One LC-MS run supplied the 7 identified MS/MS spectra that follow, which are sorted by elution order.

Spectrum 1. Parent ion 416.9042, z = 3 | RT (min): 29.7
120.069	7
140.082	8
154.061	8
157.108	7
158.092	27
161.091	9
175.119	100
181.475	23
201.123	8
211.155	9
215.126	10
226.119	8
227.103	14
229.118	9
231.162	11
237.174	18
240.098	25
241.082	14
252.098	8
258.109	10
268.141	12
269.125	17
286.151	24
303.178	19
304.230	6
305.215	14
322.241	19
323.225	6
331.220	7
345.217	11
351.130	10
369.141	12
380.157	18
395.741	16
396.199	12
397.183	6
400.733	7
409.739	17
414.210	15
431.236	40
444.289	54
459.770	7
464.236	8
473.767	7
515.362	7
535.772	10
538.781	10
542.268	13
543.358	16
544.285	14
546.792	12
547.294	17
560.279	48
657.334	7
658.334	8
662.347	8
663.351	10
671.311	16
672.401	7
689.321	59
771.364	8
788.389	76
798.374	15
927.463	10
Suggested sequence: (+304.21)-RVEEQQR, very strong
Elemental formula: C45[13C]7H90N16[15N]2O17
Residues whose order the peaks leave open: none
Fragment matches:
157.11: y(1)-H2O+
158.09: y(1)-NH3+
175.12: y(1)+
201.12: VE-CO internal
229.12: VE internal
231.16: b(1)++
240.10: EQ-H2O internal
258.11: EQ internal
286.15: y(2)-NH3+
303.18: y(2)+
305.22: tag ion
345.22: b(3)++
400.73: b(4)-H2O++
409.74: b(4)++
414.21: y(3)-NH3+
431.24: y(3)+
473.77: b(5)++
542.27: y(4)-H2O+
543.36: b(2)-NH3+
560.28: y(4)+
671.31: y(5)-H2O+
672.40: b(3)-NH3+
689.32: y(5)+
771.36: y(6)-NH3+
788.39: y(6)+

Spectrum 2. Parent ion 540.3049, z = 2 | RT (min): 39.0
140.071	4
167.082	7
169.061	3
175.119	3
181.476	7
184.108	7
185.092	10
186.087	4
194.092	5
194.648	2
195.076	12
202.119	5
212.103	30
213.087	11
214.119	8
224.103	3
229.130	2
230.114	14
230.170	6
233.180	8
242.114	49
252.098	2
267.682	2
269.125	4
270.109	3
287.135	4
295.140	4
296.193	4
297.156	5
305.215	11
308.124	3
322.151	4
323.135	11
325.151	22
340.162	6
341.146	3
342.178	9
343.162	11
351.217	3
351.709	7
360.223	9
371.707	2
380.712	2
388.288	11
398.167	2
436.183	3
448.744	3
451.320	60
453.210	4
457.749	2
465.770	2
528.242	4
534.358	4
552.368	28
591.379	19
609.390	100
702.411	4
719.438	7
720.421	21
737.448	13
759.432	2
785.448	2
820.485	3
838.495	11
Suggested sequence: (+42.01)-AQTQGTK(+304.21), very strong
Elemental formula: C39[13C]7H79N11[15N]2O16
Residues whose order the peaks leave open: A1-Q2
Fragment matches:
186.09: QG internal
202.12: QT-CO internal
212.10: QT-H2O internal
214.12: a(2)+
224.10: b(2)-H2O+
230.11: QT internal
242.11: b(2)+
269.13: TQG-H2O internal
287.14: TQG internal
305.22: tag ion
325.15: b(3)-H2O+
343.16: b(3)+
360.22: y(4)-H2O++
451.32: y(1)+
453.21: b(4)-H2O+
528.24: b(5)+
534.36: y(2)-H2O+
552.37: y(2)+
591.38: y(3)-H2O+
609.39: y(3)+
719.44: y(4)-H2O+
720.42: y(4)-NH3+
737.45: y(4)+
820.49: y(5)-H2O+
838.50: y(5)+

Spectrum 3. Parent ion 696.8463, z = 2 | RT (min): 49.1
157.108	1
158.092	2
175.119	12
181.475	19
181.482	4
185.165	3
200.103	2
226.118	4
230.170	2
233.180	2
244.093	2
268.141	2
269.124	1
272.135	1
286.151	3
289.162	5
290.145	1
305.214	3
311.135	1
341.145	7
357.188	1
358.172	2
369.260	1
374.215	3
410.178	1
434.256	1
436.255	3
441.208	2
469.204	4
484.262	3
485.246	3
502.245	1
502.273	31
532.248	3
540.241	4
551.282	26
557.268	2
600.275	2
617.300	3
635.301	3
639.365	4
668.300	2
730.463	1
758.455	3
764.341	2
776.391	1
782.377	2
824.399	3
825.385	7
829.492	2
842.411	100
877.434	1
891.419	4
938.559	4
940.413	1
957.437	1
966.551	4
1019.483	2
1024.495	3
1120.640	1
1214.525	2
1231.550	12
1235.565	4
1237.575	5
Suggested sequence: (+304.21)-MDPQDQAQR, very strong
Elemental formula: C50[13C]7H94N16[15N]2O20S
Residues whose order the peaks leave open: P3-Q4, A7-Q8
Fragment matches:
157.11: y(1)-H2O+
158.09: y(1)-NH3+
175.12: y(1)+
200.10: QA internal
226.12: PQ internal
244.09: QD internal
286.15: y(2)-NH3+
305.21: tag ion
341.15: DPQ internal
357.19: y(3)-NH3+
374.22: y(3)+
436.26: b(1)+
469.20: PQDQ internal
484.26: y(4)-H2O+
485.25: y(4)-NH3+
502.27: y(4)+
540.24: PQDQA internal
551.28: b(2)+
600.28: y(5)-NH3+
617.30: y(5)+
668.30: PQDQAQ internal
776.39: b(4)+
824.40: y(7)-H2O+
825.39: y(7)-NH3+
842.41: y(7)+
891.42: b(5)+
940.41: y(8)-NH3+
957.44: y(8)+
1019.48: b(6)+

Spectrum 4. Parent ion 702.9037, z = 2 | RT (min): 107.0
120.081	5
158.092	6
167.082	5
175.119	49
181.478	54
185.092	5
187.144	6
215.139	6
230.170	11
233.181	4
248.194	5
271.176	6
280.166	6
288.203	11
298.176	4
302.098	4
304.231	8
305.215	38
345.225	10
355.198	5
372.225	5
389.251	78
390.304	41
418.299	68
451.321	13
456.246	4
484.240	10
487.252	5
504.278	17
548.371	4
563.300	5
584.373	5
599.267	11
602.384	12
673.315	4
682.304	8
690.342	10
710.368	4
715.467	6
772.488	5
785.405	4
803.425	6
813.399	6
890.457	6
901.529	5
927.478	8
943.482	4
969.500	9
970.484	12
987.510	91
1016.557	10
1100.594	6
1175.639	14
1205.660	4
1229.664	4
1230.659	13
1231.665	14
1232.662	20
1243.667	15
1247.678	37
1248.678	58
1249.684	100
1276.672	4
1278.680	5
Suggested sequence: (+304.21)-LPSLGEDTLR, very strong
Elemental formula: C55[13C]7H106N14[15N]2O20
Residues whose order the peaks leave open: none
Fragment matches:
158.09: y(1)-NH3+
167.08: PS-H2O internal
175.12: y(1)+
185.09: PS internal
187.14: TL-CO internal
215.14: TL internal
271.18: y(2)-NH3+
280.17: PSL-H2O internal
288.20: y(2)+
298.18: PSL internal
302.10: GED internal
305.22: tag ion
355.20: PSLG internal
372.23: y(3)-NH3+
389.25: y(3)+
390.30: a(1)+
418.30: b(1)+
484.24: PSLGE internal
487.25: y(4)-NH3+
504.28: y(4)+
584.37: b(3)-H2O+
599.27: PSLGED internal
602.38: b(3)+
673.32: y(6)-NH3+
690.34: y(6)+
715.47: b(4)+
772.49: b(5)+
803.43: y(7)+
890.46: y(8)+
901.53: b(6)+
969.50: y(9)-H2O+
970.48: y(9)-NH3+
987.51: y(9)+
1016.56: b(7)+

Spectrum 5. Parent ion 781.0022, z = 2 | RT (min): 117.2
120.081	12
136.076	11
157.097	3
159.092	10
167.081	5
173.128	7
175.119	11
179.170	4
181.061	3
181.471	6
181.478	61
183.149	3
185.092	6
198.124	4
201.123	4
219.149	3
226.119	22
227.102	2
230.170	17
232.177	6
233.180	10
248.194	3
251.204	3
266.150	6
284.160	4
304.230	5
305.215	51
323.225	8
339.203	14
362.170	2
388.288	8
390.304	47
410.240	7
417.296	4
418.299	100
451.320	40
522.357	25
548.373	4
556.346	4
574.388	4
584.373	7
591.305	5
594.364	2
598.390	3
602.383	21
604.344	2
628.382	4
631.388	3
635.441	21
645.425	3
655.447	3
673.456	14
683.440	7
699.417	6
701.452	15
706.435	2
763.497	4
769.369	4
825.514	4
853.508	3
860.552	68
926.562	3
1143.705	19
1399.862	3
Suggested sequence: (+304.21)-LPSVPQIAK(+304.21), very strong
Elemental formula: C60[13C]14H127N13[15N]4O18
Residues whose order the peaks leave open: P2-S3
Fragment matches:
157.10: PS-CO internal
167.08: PS-H2O internal
185.09: PS internal
198.12: PQ-CO internal
226.12: PQ internal
266.15: PSV-H2O internal
284.16: PSV internal
305.22: tag ion
339.20: PQI internal
390.30: a(1)+
410.24: PQIA internal
418.30: b(1)+
451.32: y(1)+
522.36: y(2)+
574.39: a(3)+
584.37: b(3)-H2O+
602.38: b(3)+
635.44: y(3)+
673.46: a(4)+
683.44: b(4)-H2O+
701.45: b(4)+
763.50: y(4)+
860.55: y(5)+
926.56: b(6)+
1143.71: y(8)+

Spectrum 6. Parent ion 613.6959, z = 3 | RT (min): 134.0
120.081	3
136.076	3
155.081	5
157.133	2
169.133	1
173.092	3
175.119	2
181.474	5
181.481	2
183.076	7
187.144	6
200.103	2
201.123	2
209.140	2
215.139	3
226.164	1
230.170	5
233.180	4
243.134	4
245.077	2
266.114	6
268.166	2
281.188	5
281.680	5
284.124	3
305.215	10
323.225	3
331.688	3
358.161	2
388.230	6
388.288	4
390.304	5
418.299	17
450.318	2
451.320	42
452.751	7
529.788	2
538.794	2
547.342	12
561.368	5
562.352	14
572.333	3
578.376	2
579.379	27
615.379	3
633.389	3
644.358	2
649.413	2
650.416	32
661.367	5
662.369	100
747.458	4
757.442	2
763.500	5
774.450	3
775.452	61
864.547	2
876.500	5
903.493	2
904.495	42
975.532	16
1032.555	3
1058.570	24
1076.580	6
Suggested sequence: (+304.21)-IEDLEATLAQK(+304.21), very strong
Elemental formula: C69[13C]14H141N15[15N]4O26
Residues whose order the peaks leave open: none
Fragment matches:
155.08: AT-H2O internal
173.09: AT internal
187.14: TL-CO internal
200.10: AQ internal
215.14: TL internal
226.16: y(1)++
243.13: LE internal
245.08: ED internal
281.68: y(2)-NH3++
305.22: tag ion
358.16: EDL internal
390.30: a(1)+
418.30: b(1)+
451.32: y(1)+
547.34: b(2)+
561.37: y(2)-H2O+
562.35: y(2)-NH3+
579.38: y(2)+
633.39: y(3)-NH3+
644.36: b(3)-H2O+
650.42: y(3)+
662.37: b(3)+
747.46: a(4)+
757.44: b(4)-H2O+
763.50: y(4)+
775.45: b(4)+
864.55: y(5)+
876.50: a(5)+
904.50: b(5)+
975.53: b(6)+
1058.57: b(7)-H2O+
1076.58: b(7)+

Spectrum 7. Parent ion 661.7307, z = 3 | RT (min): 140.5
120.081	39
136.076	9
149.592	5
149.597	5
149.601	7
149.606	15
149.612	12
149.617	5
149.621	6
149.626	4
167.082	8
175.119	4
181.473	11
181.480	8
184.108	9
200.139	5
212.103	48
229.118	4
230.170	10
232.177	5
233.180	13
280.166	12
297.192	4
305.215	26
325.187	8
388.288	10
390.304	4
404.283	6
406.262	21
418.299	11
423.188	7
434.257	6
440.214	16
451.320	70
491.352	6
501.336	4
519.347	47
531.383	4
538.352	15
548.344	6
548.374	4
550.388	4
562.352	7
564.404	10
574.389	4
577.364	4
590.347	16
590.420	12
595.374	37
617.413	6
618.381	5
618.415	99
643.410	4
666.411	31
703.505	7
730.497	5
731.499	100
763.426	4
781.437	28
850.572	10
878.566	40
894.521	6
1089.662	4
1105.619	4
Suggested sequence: (+304.21)-TLVLFPNIDAGSK(+304.21), very strong
Elemental formula: C79[13C]14H153N17[15N]4O25
Residues whose order the peaks leave open: P6-N7
Fragment matches:
120.08: immonium F
184.11: PN-CO internal
212.10: PN internal
229.12: ID internal
305.22: tag ion
325.19: PNI internal
406.26: b(1)+
440.21: PNID internal
451.32: y(1)+
491.35: a(2)+
501.34: b(2)-H2O+
519.35: b(2)+
538.35: y(2)+
577.36: y(3)-H2O+
590.42: a(3)+
595.37: y(3)+
618.42: b(3)+
666.41: y(4)+
703.51: a(4)+
731.50: b(4)+
763.43: y(5)-H2O+
781.44: y(5)+
850.57: a(5)+
878.57: b(5)+
894.52: y(6)+
1089.66: b(7)+
1105.62: y(8)+

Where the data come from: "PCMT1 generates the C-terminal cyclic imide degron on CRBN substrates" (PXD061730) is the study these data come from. Species listed for the study: Homo sapiens and Mus musculus. Sample details: run type: fraction series; material: hippocampus; tmt channels: wild type and Crbn knockout mice (4 each); fraction: 7. The sample was digested using trypsin. Spectra from Orbitrap Eclipse, fragmentation method HCD.